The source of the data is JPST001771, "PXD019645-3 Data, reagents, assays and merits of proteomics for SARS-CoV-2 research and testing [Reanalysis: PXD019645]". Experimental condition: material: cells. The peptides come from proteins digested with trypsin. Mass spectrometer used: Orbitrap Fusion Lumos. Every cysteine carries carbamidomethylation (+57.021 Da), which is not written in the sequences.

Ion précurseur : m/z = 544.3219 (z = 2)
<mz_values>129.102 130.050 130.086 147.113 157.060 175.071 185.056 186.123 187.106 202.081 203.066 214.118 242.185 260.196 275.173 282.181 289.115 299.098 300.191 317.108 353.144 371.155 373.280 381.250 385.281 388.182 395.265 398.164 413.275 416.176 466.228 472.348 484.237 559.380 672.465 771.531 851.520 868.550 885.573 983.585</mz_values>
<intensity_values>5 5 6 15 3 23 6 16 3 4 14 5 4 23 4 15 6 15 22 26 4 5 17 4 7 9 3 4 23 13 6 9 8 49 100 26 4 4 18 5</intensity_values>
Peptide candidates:
1) DSNVLSVIIK	confident
Error: +0.7 ppm | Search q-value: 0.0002
Labelled peaks:
* 129.102 = y1-H2O
* 130.086 = y1-NH3
* 147.113 = y1
* 175.071 = a2
* 185.056 = b2-H2O
* 186.123 = int NV-CO
* 187.106 = int SV
* 202.081 = int SN
* 203.066 = b2
* 214.118 = int NV
* 242.185 = y2-H2O
* 260.196 = y2
* 282.181 = int VLS-H2O
* 289.115 = a3
* 299.098 = b3-H2O
* 300.191 = int VLS
* 317.108 = b3
* 373.280 = y3
* 388.182 = a4
* 398.164 = b4-H2O
* 413.275 = int LSVI
* 416.176 = b4
* 472.348 = y4
* 559.380 = y5
* 672.465 = y6
* 771.531 = y7
* 868.550 = y8-NH3
* 885.573 = y8